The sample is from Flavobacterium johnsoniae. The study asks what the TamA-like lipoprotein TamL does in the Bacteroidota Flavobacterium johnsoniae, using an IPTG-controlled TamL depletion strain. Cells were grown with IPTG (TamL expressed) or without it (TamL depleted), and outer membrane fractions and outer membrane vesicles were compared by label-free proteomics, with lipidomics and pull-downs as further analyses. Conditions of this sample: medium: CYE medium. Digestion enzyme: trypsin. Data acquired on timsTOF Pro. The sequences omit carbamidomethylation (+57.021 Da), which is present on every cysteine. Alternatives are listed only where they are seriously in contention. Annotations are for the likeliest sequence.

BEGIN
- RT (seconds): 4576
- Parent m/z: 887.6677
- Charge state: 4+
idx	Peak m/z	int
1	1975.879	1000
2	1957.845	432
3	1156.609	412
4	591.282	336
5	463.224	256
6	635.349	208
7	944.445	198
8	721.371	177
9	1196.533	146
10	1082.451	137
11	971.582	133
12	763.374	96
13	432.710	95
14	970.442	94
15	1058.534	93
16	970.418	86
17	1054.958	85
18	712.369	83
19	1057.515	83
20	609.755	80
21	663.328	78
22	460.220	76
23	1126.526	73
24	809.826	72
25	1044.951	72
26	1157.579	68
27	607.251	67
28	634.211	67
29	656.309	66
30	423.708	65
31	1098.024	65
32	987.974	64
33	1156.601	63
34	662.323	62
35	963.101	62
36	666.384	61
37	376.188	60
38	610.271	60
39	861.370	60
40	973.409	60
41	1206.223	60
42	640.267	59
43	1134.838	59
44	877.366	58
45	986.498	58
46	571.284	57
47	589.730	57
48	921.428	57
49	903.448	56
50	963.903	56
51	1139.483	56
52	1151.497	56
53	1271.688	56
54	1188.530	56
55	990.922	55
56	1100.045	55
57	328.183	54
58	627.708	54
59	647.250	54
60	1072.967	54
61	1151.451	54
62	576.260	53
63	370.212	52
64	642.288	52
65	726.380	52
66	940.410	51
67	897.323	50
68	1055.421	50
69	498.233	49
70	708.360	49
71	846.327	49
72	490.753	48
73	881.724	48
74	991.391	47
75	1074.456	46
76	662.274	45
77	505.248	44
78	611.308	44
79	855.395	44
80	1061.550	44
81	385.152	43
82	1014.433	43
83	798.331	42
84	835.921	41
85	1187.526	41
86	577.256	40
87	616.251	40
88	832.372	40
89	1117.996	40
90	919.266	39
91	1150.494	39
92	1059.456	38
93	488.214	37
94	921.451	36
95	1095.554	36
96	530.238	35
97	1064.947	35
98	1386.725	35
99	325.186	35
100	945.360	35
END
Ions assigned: 376.188 is y4; 463.224 is y5; 591.282 is y6; 662.323 is y7; 763.374 is y8; 432.710 is y9(2+); 921.428 is y10; 1150.494 is y12; 1975.879 is y20; 1082.451 is y22(2+); 1196.533 is y24(2+); 370.212 is b4; 571.284 is b6; 944.445 is b9; 1057.515 is b10; 1156.601 is b11; 423.708 is y9-H2O(2+); 1957.845 is y20-H2O; 1044.951 is y21-H2O(2+); 1187.526 is y24-H2O(2+); 325.186 is int(PIN); 328.183 is int(VID); 488.214 is int(NEML)
Match: AIGQSNEMLIVIDGMPINN[+0.9840]GNNTNDGTTAQSSGGR - 35% / AIGQSNEMLIVIDGMPINNGNNTN[+0.9840]DGTTAQSSGGR - 30% / AIGQSNEMLIVIDGMPINNGNN[+0.9840]TNDGTTAQSSGGR - 5% / AIGQSNEMLIVIDGMPIN[+0.9840]NGNNTNDGTTAQSSGGR - 5%
Measured neutral mass: 3546.642 Da